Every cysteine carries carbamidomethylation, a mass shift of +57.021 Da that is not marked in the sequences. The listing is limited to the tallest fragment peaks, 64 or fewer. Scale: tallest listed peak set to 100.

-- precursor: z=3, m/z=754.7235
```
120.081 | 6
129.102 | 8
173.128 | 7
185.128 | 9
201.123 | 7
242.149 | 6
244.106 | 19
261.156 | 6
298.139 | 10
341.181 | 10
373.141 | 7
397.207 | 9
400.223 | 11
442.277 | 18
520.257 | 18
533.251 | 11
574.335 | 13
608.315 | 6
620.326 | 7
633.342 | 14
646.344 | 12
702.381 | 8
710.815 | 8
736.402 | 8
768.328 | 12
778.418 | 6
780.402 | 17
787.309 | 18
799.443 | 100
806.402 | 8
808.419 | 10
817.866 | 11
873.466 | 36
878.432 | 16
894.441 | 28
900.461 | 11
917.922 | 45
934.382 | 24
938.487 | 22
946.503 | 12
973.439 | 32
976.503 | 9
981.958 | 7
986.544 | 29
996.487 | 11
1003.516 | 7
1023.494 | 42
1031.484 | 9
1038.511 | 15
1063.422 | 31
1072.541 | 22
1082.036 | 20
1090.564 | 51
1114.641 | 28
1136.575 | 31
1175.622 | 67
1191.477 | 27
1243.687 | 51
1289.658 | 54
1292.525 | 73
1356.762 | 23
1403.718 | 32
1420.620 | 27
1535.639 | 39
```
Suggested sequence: VSAEEEFNIEKLNLLEQEK
Chance of being right: 0.99
Monoisotopic mass: 2261.1427 Da
Explained intensity: 19%
Bonds covered: 10 of 18
Protein match: Uncharacterized protein (PPAR00522_LOCUS2687, A0A7S0YAU0)
Protein positions: 30-48
Measured neutral mass: 2261.149 Da
Interpreted peaks:
ion	m/z
y4	533.251
y5	646.344
y7	873.466
y8	986.544
y9	1114.641
y10	1243.687
y11	1356.762
y15^2	938.487
y17^2	1038.511
y18^2	1082.036
y1-H2O	129.102
imm(F)	120.081

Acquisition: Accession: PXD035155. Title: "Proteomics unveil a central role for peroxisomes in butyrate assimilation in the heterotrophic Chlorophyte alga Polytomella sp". The biological material was derived from Polytomella sp. SAG 198.80. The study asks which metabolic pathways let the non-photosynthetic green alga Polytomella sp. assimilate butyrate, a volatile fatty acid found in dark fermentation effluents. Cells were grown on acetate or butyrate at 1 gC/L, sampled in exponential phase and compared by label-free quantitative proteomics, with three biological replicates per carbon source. Conditions of this sample: strain: SAG 198.80; material: cells; medium: HBP medium with butyrate (1 gC/L); time: exponential growth phase. Enzyme used for proteolysis: trypsin. Acquisition was done on Q Exactive HF.